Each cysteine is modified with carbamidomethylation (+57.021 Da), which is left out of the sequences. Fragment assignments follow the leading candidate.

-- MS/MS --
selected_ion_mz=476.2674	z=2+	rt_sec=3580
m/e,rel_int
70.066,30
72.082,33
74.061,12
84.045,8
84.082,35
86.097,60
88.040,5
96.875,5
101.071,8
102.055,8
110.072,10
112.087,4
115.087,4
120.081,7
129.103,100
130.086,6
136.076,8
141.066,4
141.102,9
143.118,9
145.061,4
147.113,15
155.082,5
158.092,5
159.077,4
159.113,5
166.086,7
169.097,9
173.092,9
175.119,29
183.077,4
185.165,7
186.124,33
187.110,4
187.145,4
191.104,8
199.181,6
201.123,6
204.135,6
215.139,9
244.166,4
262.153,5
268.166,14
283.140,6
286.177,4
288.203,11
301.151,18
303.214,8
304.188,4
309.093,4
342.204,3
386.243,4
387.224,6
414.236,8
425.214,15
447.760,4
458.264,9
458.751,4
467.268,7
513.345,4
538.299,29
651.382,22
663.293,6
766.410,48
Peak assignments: 175.119 is y1+, 262.153 is y2+, 425.214 is y3+, 538.299 is y4+, 651.382 is y5+, 766.410 is y6+, 447.760 is y7++, 186.124 is b2+, 301.151 is b3+, 414.236 is b4+, 158.092 is y1-NH3+, 169.097 is b2-NH3+, 283.140 is b3-H2O+, 386.243 is a4+, 342.204 is internal DII, 84.082 is imm. K-NH3, 86.097 is imm. L/I, 88.040 is imm. D, 112.087 is imm. R-NH3, 136.076 is imm. Y
Best candidate: GKDIIYSR, probability 99%
Elemental formula: C42H70N12O13 | Calculated monoisotopic mass: 950.5185 Da | Error: +1.8 ppm | Cleavages seen: 7 of 7 | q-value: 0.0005 | Precursor neutral mass: 950.520 Da

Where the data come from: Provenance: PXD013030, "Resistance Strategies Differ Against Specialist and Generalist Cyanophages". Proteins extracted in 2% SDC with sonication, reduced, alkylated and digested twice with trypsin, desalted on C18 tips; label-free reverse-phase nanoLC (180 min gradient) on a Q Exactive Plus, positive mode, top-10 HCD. Conditions of this sample: organism: Synechococcus; treatment: cyanophage infection. Enzymatic digestion was performed using trypsin. The experiment used HCD for fragmentation.